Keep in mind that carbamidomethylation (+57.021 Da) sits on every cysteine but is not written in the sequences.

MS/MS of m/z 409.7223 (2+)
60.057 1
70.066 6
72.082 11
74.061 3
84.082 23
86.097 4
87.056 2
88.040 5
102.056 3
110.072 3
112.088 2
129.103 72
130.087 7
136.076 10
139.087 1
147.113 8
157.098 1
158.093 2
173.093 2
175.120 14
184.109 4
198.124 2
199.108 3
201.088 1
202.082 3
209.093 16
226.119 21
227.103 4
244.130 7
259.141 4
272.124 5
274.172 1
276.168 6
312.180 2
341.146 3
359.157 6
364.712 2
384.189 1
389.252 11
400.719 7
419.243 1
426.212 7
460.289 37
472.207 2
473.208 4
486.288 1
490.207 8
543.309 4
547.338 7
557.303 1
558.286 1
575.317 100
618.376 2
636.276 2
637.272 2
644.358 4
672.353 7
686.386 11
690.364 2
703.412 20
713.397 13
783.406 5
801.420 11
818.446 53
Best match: DKDALTR (confidence 0.99)
Modifications: none; Error: +0.8 ppm; Neutral mass: 817.430 Da; Residues the ladder does not order: none
Fragment matches:
immonium T 74.061
immonium K-NH3 84.082
immonium L/I 86.097
a1+ 88.040
immonium R-NH3 112.088
y1-NH3+ 158.093
y1+ 175.120
b2-H2O+ 226.119
b2-NH3+ 227.103
b2+ 244.130
y2-NH3+ 259.141
y2+ 276.168
b3-H2O+ 341.146
b3+ 359.157
y3+ 389.252
p-H2O++ 400.719
y4+ 460.289
y5-H2O+ 557.303
y5-NH3+ 558.286
y5+ 575.317
y6-NH3+ 686.386
y6+ 703.412

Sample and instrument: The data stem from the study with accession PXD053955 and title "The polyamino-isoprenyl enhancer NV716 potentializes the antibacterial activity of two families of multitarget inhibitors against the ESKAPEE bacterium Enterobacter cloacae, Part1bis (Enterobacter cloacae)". Sampled organism(s): Enterobacter cloacae. Conditions of this sample: strain: ATCC 23355; material: cell lysate; extract: streptavidin enrichment of click-labelled proteins. Cleaved with trypsin. Instrument used: Q Exactive Plus. Fragment peaks have been charge-reduced to 1+ wherever their charge could be determined.